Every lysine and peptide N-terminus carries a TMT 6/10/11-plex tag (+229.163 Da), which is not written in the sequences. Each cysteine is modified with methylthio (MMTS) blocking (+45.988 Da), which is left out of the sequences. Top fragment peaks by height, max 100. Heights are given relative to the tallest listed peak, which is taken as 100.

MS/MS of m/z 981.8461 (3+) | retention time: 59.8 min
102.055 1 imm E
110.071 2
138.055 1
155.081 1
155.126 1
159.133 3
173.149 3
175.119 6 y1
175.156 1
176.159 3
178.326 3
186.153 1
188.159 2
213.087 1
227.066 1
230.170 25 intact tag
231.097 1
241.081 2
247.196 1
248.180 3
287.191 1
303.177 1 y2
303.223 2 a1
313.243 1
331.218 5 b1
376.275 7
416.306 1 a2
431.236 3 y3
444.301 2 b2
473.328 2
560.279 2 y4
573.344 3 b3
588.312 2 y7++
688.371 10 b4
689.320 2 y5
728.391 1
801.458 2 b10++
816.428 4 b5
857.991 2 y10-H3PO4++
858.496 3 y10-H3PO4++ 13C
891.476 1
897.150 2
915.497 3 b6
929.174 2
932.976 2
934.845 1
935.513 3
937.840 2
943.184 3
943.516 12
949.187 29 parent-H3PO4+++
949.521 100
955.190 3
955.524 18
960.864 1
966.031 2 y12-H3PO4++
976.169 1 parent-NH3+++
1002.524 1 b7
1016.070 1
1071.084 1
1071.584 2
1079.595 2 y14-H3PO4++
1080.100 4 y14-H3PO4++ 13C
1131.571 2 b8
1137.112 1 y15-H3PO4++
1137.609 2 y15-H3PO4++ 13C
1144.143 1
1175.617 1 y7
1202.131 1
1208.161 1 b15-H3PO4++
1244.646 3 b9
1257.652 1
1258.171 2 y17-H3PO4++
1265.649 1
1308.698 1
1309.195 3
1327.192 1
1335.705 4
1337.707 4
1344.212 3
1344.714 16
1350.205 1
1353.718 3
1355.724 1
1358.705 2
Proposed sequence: TLEDQVSELKS(+79.97)KEEEQQR (99%)
Modifications: phosphorylation on S11
Elemental formula: C113[13C]12H211N29[15N]3O46P
Intensity explained: 35%
Measured neutral mass: 2942.516 Da
Order not shown by the fragments: K12-E13

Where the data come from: Species of origin: Mus musculus. Recorded for this sample: strain: C57BL/6J; material: quadriceps muscle; extract: TiO2 phosphopeptide enrichment (acetyl-lysine flow-through); sex: female; mixed groups: young, aged, aged + Corylin, pooled reference. Protein digestion was performed with trypsin. For these measurements the instrument was Orbitrap Fusion Lumos.